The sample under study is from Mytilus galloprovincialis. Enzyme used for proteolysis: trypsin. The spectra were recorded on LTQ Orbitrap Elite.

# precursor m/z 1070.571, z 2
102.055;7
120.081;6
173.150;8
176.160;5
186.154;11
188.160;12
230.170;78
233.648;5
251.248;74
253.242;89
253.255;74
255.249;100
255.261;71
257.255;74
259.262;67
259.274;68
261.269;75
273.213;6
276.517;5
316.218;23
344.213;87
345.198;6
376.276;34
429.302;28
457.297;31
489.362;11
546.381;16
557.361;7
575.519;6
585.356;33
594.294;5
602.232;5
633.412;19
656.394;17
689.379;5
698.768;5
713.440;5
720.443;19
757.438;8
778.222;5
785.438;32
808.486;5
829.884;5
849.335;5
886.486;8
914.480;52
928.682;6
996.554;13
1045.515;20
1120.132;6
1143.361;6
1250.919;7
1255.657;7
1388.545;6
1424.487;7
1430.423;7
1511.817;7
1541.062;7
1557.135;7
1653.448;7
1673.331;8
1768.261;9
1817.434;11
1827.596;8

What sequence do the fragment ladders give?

The 2+ precursor at m/z 1070.571 corresponds to a neutral mass of 2139.127 Da.

Start at 19.018 (water plus a proton) and follow the y series from the C-terminus:
y1 376.276: +357.258 = K(+229.16)
y2 489.362: +113.086 = L/I
y3 546.381: +57.019 = G
y4 633.412: +87.031 = S
y5 720.443: +87.031 = S
y7 996.554: +276.111 = a gap, perhaps E + F
Subtract the last y ion from the whole peptide (MH+): 1143.58 = an unassigned stretch

In the b series, reading runs from the N-terminus and begins at a proton (1.007):
b1 344.213: +343.206 = N with the terminal +229.16
b2 457.297: +113.084 = L/I
b3 585.356: +128.059 = Q
b4 656.394: +71.038 = A
b5 785.438: +129.044 = E
b6 914.480: +129.042 = E
b7 1045.515: +131.035 = M

Given the precursor mass, the b ion at 1045.515 and the y ion at 996.554 break bonds that are 99.07 apart: V

Result: [TMT6plex]-NLQAEEMV[gap 276.111]SSGLK[TMT6plex], incomplete where a mass is shown. Any L could be I.

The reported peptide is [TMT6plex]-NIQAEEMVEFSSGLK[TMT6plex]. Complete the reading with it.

276.111 Da is EF, whose residues add up to 276.111.
Total: 2139.129 Da calculated, 2139.127 Da from the precursor.

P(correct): 99%
Assignments:
| m/z | ion |
|---|---|
| 376.276 | y1 |
| 489.362 | y2 |
| 546.381 | y3 |
| 633.412 | y4 |
| 720.443 | y5 |
| 996.554 | y7 |
| 344.213 | b1 |
| 457.297 | b2 |
| 585.356 | b3 |
| 656.394 | b4 |
| 785.438 | b5 |
| 914.480 | b6 |
| 1045.515 | b7 |
| 316.218 | a1 |
| 429.302 | a2 |
| 557.361 | a3 |
| 757.438 | a5 |
| 886.486 | a6 |
| 102.055 | E immonium |
| 120.081 | F immonium |
| 230.170 | tag ion |